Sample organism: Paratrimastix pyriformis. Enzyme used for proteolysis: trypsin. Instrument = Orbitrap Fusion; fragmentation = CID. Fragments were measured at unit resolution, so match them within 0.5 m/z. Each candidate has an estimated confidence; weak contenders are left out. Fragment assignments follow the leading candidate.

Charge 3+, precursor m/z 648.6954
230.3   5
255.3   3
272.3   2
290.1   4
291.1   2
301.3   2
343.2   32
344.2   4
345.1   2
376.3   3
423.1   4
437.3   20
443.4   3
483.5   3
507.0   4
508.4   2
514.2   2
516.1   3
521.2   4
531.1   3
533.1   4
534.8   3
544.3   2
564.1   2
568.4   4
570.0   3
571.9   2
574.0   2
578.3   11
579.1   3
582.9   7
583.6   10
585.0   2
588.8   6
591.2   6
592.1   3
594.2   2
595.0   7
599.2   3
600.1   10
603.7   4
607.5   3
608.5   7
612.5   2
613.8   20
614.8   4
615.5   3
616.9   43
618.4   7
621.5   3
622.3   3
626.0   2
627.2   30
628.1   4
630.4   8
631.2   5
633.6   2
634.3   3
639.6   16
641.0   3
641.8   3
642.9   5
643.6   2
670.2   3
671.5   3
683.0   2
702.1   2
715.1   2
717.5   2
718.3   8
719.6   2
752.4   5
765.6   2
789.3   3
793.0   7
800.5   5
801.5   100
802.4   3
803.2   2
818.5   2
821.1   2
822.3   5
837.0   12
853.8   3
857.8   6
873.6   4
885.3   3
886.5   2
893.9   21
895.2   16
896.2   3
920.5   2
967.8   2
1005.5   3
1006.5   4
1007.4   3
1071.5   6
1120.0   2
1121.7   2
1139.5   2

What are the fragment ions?
343.2 is y3 +APR, 718.3 is y6 +PYD, 789.3 is y7 +A, 1071.5 is y10 +PAN, 301.3 is b1 +[TMT6plex]-A, 873.6 is b4 +SQK[TMT6plex], 437.3 is b4²⁺, 578.3 is b7²⁺ +PAN, 613.8 is b8²⁺ +A, 801.5 is b11²⁺ +PYD, 837.0 is b12²⁺ +A

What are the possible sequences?
[TMT6plex]-ASQK[TMT6plex]PANAPYDAPR [almost certain]

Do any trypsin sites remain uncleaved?
No missed cleavages.

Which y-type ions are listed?
y3, y6, y7 and y10.